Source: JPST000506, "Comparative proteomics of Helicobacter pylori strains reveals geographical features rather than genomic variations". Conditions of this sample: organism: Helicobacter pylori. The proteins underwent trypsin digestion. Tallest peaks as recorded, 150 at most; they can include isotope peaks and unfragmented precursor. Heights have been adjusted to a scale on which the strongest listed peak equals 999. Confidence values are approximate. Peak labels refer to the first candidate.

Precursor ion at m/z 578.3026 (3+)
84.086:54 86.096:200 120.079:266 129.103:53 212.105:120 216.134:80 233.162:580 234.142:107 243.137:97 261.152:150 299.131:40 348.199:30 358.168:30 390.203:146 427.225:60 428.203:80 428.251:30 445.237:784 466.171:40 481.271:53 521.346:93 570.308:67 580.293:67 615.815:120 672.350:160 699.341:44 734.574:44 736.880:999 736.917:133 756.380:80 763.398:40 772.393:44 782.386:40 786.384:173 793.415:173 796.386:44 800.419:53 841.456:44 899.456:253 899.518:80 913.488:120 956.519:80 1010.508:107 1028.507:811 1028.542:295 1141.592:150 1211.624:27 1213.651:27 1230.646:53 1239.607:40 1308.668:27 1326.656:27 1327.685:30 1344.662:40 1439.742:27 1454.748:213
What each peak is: 234.142 = y2 +SK, 445.237 = y4 +PN, 580.293 = y10++, 615.815 = y11++ +A, 672.350 = y12++ +L, 736.880 = y13++ +E, 793.415 = y14++ +I, 390.203 = b3 +FIE, 129.103 = y1-H2O, 216.134 = y2-H2O, 427.225 = y4-H2O, 756.380 = y7-H2O, 1028.507 = y9-NH3, 1326.656 = y12-NH3, 1454.748 = y13-H2O, 233.162 = a2, 212.105 = internal PN, 243.137 = internal IE, 86.096 = Imm-L/I, 120.079 = Imm-F
Proposed sequence: FIELANRDTIDPNSK, probability 99%
Chemical formula: C75H121N21O26
Precursor error: +3.9 ppm
Share of listed intensity explained: 66%
Cleavages seen: 7 of 14
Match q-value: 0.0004
Observed mass: 1731.886 Da
Residues the ladder does not order: N6-D11, P12-N13, S14-K15